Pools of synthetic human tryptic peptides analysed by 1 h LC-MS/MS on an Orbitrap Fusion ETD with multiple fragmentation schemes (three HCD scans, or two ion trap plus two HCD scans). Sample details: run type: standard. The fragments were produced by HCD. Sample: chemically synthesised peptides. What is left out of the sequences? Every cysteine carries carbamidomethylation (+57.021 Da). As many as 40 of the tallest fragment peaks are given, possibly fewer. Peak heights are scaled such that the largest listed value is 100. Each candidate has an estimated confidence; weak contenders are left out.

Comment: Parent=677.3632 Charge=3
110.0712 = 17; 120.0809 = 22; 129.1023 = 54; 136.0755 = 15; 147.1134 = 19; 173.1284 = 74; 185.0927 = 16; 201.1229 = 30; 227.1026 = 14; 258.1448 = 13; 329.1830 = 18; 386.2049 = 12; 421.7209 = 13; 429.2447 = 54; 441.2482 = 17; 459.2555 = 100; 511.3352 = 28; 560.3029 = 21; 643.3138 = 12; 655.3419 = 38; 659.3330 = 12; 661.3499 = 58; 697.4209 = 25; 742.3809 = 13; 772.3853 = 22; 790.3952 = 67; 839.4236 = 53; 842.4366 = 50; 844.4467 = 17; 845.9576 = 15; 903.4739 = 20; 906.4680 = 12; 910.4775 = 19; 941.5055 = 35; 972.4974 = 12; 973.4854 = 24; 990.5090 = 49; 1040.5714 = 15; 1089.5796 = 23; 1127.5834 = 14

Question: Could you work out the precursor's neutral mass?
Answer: 2029.068 Da, where the mass equals 3 times (m/z − 1.00728).

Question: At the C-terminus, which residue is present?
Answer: Lysine (K).

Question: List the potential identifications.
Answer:
- SIQQGEKAVVSLETTPSQK, probability 99%

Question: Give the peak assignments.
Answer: {"y1-H2O": 129.1023, "y1": 147.1134, "a2": 173.1284, "internal-PS": 185.0927, "b2": 201.1229, "y2-NH3": 258.1448, "b3": 329.1830, "b7^2+": 386.2049, "b8^2+": 421.7209, "y4-H2O": 441.2482, "y4": 459.2555, "y5": 560.3029, "y6": 661.3499, "y7-H2O": 772.3853, "y7": 790.3952, "b8": 842.4366, "y8": 903.4739, "y17-H2O^2+": 906.4680, "b9": 941.5055, "y9-H2O": 972.4974, "y9-NH3": 973.4854, "y9": 990.5090, "b10": 1040.5714, "y10": 1089.5796}